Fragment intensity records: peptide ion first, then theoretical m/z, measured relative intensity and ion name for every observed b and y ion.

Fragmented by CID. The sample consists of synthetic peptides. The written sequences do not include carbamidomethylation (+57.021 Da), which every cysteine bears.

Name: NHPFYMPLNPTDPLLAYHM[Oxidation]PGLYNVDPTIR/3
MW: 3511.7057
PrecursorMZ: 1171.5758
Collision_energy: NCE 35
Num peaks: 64
486.303 43 y4
496.230 2 b4
500.739 1 b8^2
545.798 1 y9^2
574.309 1 y10^2
601.330 2 y5
606.287 1 b10^2
656.811 1 b11^2
659.294 7 b5
696.353 2 y12^2
700.399 2 y6
714.324 2 b12^2
762.851 3 b13^2
764.882 3 y13^2
790.334 21 b6
814.442 4 y7
819.393 3 b14^2
846.414 5 y14^2
875.935 2 b15^2
881.933 4 y15^2
887.387 3 b7
911.453 6 b16^2
938.475 3 y16^2
977.505 8 y8
992.985 5 b17^2
995.017 2 y17^2
1000.471 7 b8
1043.543 55 y18^2
1061.514 11 b18^2
1090.589 6 y9
1101.057 5 y19^2
1114.514 14 b9
1135.032 19 b19^2
1147.611 5 y10
1151.580 3 y20^2
1200.107 12 y21^2
1211.567 2 b10
1244.663 46 y11
1257.128 5 y22^2
1268.611 13 b22^2
1312.614 3 b11
1313.670 5 y23^2
1350.143 3 b23^2
1362.197 39 y24^2
1391.699 13 y12
1407.164 3 b24^2
1427.641 49 b12
1456.699 4 b25^2
1509.249 14 y26^2
1514.212 70 b26^2
1524.694 2 b13
1528.758 9 y13
1582.783 5 y27^2
1613.262 2 b28^2
1631.309 100 y28^2
1637.778 4 b14
1669.804 6 b29^2
1691.821 4 y14
1699.839 5 y29^2
1750.862 3 b15
1762.858 3 y15
1821.899 2 b16
1875.942 1 y16
1984.963 3 b17

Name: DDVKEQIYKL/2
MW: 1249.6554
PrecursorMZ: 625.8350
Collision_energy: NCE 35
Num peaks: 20
231.061 1 b2
260.197 12 y2
330.130 2 b3
423.260 11 y3
458.225 2 b4
461.274 10 y7^2
496.240 1 b8^2
510.808 100 y8^2
536.344 7 y4
560.288 26 b9^2
568.322 20 y9^2
587.267 6 b5
664.403 7 y5
715.326 7 b6
793.445 23 y6
828.410 25 b7
921.540 15 y7
991.473 42 b8
1020.609 2 y8
1119.568 4 b9

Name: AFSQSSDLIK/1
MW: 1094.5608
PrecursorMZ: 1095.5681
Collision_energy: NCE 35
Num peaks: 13
373.281 18 y3
434.203 9 b4
488.308 36 y4
521.235 13 b5
575.340 29 y5
608.267 3 b6
662.372 55 y6
723.294 49 b7
790.430 18 y7
836.378 100 b8
877.463 67 y8
949.463 68 b9
1024.531 7 y9

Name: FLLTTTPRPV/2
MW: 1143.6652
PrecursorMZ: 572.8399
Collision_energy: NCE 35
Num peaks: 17
215.139 4 y2
261.160 20 b2
285.174 3 y5^2
371.240 4 y3
374.244 9 b3
386.222 4 y7^2
442.764 10 y8^2
468.293 31 y4
475.292 13 b4
499.306 9 y9^2
514.300 100 b9^2
670.388 19 y6
677.387 9 b6
771.436 29 y7
884.520 23 y8
930.541 3 b8
1027.594 1 b9

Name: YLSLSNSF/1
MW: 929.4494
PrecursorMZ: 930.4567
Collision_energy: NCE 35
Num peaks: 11
277.155 2 b2
364.187 5 b3
367.161 5 y3
454.193 27 y4
477.271 11 b4
564.303 23 b5
567.277 27 y5
654.309 66 y6
678.346 34 b6
765.378 100 b7
767.393 7 y7

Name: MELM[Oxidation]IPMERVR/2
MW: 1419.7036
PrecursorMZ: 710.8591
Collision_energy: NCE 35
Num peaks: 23
261.090 8 b2
274.187 6 y2
345.689 1 y5^2
374.174 11 b3
394.216 10 y6^2
430.288 19 y3
450.758 9 y7^2
521.210 13 b4
524.276 6 y8^2
559.331 5 y4
574.269 2 b9^2
580.818 100 y9^2
623.803 4 b10^2
634.294 14 b5
645.339 9 y10^2
690.372 18 y5
731.347 3 b6
787.424 33 y6
862.387 2 b7
900.508 6 y7
991.430 6 b8
1147.531 3 b9
1246.599 11 b10

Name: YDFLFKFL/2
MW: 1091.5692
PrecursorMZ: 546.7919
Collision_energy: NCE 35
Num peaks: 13
277.670 2 y4^2
279.170 73 y2
407.265 39 y3
407.747 10 y6^2
426.166 41 b3
481.245 15 b7^2
539.250 18 b4
554.334 46 y4
667.418 40 y5
686.318 33 b5
814.486 100 y6
929.513 7 y7
961.482 35 b7

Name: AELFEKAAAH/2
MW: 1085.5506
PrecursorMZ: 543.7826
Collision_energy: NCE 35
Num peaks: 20
156.077 8 y1
201.087 12 b2
227.114 6 y2
298.151 8 y3
313.666 3 y6^2
314.171 17 b3
369.188 8 y4
387.201 20 y7^2
443.743 100 y8^2
461.239 6 b4
466.248 13 b9^2
497.283 26 y5
508.264 18 y9^2
590.282 6 b5
626.326 31 y6
773.394 31 y7
789.414 3 b7
860.451 9 b8
886.478 13 y8
931.488 34 b9

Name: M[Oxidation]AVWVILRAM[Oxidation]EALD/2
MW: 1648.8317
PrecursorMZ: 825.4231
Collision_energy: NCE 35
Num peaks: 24
318.166 4 y3
411.195 3 y7^2
447.209 4 y4
467.737 3 y8^2
504.228 5 b4
524.279 3 y9^2
528.805 2 b9^2
594.244 5 y5
602.323 6 b10^2
603.296 8 b5
665.281 10 y6
666.853 22 y11^2
702.362 100 b12^2
716.380 8 b6
751.905 9 y13^2
758.904 25 b13^2
934.466 7 y8
985.565 13 b8
1047.550 9 y9
1056.602 9 b9
1146.619 4 y10
1203.638 8 b10
1332.698 10 y11
1403.717 5 b12

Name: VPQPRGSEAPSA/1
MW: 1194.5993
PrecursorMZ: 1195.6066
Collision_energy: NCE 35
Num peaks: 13
422.240 1 b4
561.251 4 y6
578.341 12 b5
618.273 2 y7
635.362 2 b6
722.394 5 b7
774.374 2 y8
851.437 100 b8
871.427 57 y9
922.474 30 b9
999.485 32 y10
1096.538 7 y11
1106.559 21 b11

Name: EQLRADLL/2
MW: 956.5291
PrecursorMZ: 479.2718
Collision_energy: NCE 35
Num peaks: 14
245.186 59 y2
258.108 9 b2
357.182 6 b6^2
360.213 9 y3
371.193 3 b3
413.725 100 b7^2
414.751 34 y7^2
431.250 16 y4
527.294 6 b4
587.351 50 y5
598.331 6 b5
700.435 34 y6
713.358 22 b6
826.442 41 b7

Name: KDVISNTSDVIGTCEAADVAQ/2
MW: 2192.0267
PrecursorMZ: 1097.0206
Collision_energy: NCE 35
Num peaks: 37
432.209 3 y4
456.282 5 b4
503.246 2 y5
543.314 3 b5
574.283 2 y6
657.357 3 b6
703.326 3 y7
758.404 6 b7
810.383 1 b15^2
845.436 7 b8
845.901 4 b16^2
863.356 12 y8
881.420 2 b17^2
938.933 18 b18^2
960.463 13 b9
964.404 5 y9
988.467 29 b19^2
1021.425 52 y10
1023.986 35 b20^2
1059.532 43 b10
1134.510 25 y11
1172.616 100 b11
1229.637 10 b12
1233.578 4 y12
1330.685 20 b13
1348.605 4 y13
1435.637 5 y14
1490.716 4 b14
1536.685 2 y15
1619.758 5 b15
1650.728 2 y16
1690.795 5 b16
1737.760 6 y17
1761.832 7 b17
1850.844 1 y18
1876.859 4 b18
1975.928 3 b19

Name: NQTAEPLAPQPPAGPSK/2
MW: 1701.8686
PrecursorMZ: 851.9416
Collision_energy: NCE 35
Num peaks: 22
331.198 1 y3
344.156 2 b3
388.219 3 y4
415.194 2 b4
544.236 24 b5
556.309 2 y6
580.327 3 y12^2
653.362 32 y7
730.891 4 y15^2
754.373 8 b7
825.410 35 b8
878.473 72 y9
949.510 18 y10
1050.521 21 b10
1062.594 2 y11
1159.647 100 y12
1288.690 20 y13
1315.664 4 b13
1359.727 8 y14
1372.686 2 b14
1460.774 7 y15
1556.770 1 b16